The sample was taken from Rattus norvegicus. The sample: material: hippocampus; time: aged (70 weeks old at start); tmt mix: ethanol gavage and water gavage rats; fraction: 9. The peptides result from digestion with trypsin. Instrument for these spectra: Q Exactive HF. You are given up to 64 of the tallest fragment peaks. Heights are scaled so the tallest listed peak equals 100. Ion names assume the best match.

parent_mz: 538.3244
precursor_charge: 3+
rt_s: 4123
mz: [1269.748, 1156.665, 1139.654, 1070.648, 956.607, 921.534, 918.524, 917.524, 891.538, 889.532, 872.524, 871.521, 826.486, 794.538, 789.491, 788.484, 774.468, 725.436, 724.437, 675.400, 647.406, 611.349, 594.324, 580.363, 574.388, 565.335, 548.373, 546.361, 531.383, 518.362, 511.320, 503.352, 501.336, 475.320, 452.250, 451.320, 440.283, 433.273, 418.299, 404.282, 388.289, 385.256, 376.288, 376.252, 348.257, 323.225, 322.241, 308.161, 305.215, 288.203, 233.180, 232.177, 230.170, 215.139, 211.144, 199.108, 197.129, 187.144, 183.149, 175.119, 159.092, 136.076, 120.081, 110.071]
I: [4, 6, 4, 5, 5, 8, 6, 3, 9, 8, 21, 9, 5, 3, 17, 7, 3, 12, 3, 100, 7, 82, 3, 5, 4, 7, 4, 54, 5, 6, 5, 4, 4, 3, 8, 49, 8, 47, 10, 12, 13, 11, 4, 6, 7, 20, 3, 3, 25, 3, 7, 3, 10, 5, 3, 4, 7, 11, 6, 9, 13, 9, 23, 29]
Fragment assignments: 451.320 [y1 +K(tmtpro)] | 611.349 [y2 +C(cam)] | 724.437 [y3 +I] | 433.273 [b1 +(tmtpro)-Q] | 546.361 [b2 +I] | 675.400 [b3 +E] | 788.484 [b4 +I] | 889.532 [b5 +T] | 594.324 [y2-NH3] | 921.534 [y5-NH3] | 871.521 [b5-H2O] | 518.362 [a2] | 647.406 [a3] | 187.144 [internal-IT-CO] | 197.129 [internal-IT-H2O] | 215.139 [internal-IT] | 305.215 [tag ion]
Plausible peptides:
* (tmtpro)-QIEITIC(cam)K(tmtpro) (99%)
Molecular formula: C59[13C]14H127N13[15N]4O20S; Error: -0.1 ppm; Matched intensity: 54%; Backbone bonds with an ion: 7 of 7; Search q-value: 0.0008